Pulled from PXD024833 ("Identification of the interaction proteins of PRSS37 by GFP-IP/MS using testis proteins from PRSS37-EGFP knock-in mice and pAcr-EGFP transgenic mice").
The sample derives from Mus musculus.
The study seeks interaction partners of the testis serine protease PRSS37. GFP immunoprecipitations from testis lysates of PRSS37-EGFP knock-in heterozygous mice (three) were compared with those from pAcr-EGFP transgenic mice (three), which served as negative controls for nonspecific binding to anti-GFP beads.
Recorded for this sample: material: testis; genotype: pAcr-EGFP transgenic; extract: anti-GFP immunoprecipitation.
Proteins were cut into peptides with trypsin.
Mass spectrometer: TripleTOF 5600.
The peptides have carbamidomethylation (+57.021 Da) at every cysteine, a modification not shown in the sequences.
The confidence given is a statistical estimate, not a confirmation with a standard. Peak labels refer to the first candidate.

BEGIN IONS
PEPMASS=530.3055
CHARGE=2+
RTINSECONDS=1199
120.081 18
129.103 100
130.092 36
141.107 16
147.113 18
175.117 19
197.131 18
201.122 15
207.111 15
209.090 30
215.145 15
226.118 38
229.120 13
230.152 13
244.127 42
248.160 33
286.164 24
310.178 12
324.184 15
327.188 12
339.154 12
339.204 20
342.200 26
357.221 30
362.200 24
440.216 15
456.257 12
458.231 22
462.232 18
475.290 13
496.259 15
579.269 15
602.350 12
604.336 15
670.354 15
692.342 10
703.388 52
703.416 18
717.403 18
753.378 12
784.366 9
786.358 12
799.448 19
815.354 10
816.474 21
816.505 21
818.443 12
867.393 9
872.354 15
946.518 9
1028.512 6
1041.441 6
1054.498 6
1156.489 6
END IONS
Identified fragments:
147.11 → y(1)
226.12 → b(2)-H2O
230.15 → y(2)-H2O
244.13 → b(2)
248.16 → y(2)
339.20 → b(3)-H2O
342.20 → internal IVE
362.20 → y(3)
475.29 → y(4)
604.34 → y(5)
703.39 → y(6)
799.45 → y(7)-NH3
816.47 → y(7)
Ranking:
- DKIVELNTK (confidence 0.99)
Formula: C46H82N12O16 | Error: -0.7 ppm | Matched intensity: 32% | Protein: Dystonin (Dst, Q91ZU6) | Location: 4434-4442 | Organism: Mus musculus | Neutral mass: 1058.596 Da